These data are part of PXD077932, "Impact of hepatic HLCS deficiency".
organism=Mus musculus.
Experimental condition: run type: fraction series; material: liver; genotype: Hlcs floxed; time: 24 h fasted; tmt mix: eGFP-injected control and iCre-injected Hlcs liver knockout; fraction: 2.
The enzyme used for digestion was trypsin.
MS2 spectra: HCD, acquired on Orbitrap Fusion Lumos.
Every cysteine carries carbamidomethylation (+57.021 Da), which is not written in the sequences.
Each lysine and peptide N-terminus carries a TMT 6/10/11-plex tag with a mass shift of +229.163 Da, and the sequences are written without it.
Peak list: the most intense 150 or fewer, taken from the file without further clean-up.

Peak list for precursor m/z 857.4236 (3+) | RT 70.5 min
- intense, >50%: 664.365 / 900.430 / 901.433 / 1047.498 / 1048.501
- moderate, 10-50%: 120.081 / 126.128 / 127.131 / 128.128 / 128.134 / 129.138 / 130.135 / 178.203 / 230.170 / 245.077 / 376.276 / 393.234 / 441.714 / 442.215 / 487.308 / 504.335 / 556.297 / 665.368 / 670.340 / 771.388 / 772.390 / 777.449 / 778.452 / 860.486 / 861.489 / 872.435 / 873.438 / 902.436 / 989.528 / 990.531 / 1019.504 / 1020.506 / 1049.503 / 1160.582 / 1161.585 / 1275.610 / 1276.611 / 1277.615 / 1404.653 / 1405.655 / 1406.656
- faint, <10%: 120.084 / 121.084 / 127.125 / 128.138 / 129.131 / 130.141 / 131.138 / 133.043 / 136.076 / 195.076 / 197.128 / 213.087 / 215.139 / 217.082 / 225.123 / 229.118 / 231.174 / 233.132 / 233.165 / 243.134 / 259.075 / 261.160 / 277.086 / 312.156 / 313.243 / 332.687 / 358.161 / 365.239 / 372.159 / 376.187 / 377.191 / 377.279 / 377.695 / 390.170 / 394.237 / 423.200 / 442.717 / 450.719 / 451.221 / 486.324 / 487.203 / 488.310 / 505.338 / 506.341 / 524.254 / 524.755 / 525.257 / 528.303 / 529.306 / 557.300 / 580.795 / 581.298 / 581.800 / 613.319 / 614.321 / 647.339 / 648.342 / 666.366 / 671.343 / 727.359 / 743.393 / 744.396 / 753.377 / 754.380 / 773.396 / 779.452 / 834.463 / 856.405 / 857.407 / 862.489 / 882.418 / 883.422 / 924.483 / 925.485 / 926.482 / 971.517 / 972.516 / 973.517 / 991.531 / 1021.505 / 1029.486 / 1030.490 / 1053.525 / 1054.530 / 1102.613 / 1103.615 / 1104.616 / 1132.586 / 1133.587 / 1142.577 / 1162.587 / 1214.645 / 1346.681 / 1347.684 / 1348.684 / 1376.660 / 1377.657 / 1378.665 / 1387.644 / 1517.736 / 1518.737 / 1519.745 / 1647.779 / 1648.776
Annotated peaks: b6 900.430, b6 iso1 901.433, b7 iso1 1048.501, y3 664.365, b7 1047.498, immonium F 120.081, y1 376.276, y2 504.335, intact tag 230.170, y3 iso1 665.368, b9 iso1 1276.611, y4 777.449, b6 iso2 902.436, b7 iso2 1049.503, b10 iso1 1405.655, b9 1275.610, b10 iso2 1406.656, b8 iso1 1161.585, b5 771.388, y4 iso1 778.452, b9 iso2 1277.615, y6-CH4SO 989.528, reporter 126.128, b10 1404.653, reporter 127.131, y5-CH4SO 860.486, reporter 128.134, y6-CH4SO iso1 990.531, b5 iso1 772.390, reporter 128.128, reporter 130.135, int DE 245.077, b8 1160.582, y2-NH3 487.308, b1 393.234, reporter 129.138, y5-CH4SO iso1 861.489, b2 556.297, b4 670.340, a7 1019.504, a6 iso1 873.438, a7 iso1 1020.506, a6 872.435, b5-H2O 753.377, y2 iso1 505.338, y6-CH4SO iso2 991.531, y1 iso1 377.279, b8 iso2 1162.587, reporter 127.125, y3 iso2 666.366, reporter 130.141, b4 iso1 671.343, reporter 131.138, int FID 376.187, immonium F iso1 121.084, int EM(+15.99)-H2O 259.075, y5 924.483, a5 743.393, int IDE 358.161, int EL 243.134, int FI-CO 233.165, int ID 229.118, b6-H2O 882.418, b3 613.319, reporter 129.131, int EM(+15.99) 277.086, y3-NH3 647.339, y5-CH4SO iso2 862.489, y7-CH4SO iso1 1103.615, b1 iso1 394.237, a7 iso2 1021.505, y4 iso2 779.452, b5-H2O iso1 754.380, y5 iso1 925.485, y7-CH4SO 1102.613, a1 365.239, int LEM(+15.99)-H2O 372.159, b2 iso1 557.300, y6 1053.525, y9-CH4SO iso1 1347.684, b3 iso1 614.321, a2 528.303, y2-NH3 iso1 488.310, b6-H2O iso1 883.422, int LEM(+15.99) 390.170, int DE-CO 217.082, y3-NH3 iso1 648.342, y7-CH4SO iso2 1104.616, int EL-CO 215.139, immonium C(cam) 133.043, b7-H2O 1029.486, y2-H2O 486.324, a5 iso1 744.396, intact tag iso1 231.174, y9-CH4SO iso2 1348.684, int FI 261.160, y6 iso1 1054.530, b5 iso2 773.396, y2 iso2 506.341, b11 iso1 1518.737, a10 1376.660, y3++ 332.687, b11 iso2 1519.745, immonium Y 136.076, int EL-H2O 225.123, b7-H2O iso1 1030.490, y9-CH4SO 1346.681, y5 iso2 926.482, b8-H2O 1142.577, a2 iso1 529.306, b11 1517.736, int DELE 487.203, a8 1132.586, reporter 128.138
Putative peptide: YYGGTEFIDELEM(+15.99)LCQK (99%)
Elemental formula: C109[13C]8H178N22[15N]2O36S2; Mass error: +0.1 ppm; Share of listed intensity explained: 90%; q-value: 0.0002; Precursor neutral mass: 2569.249 Da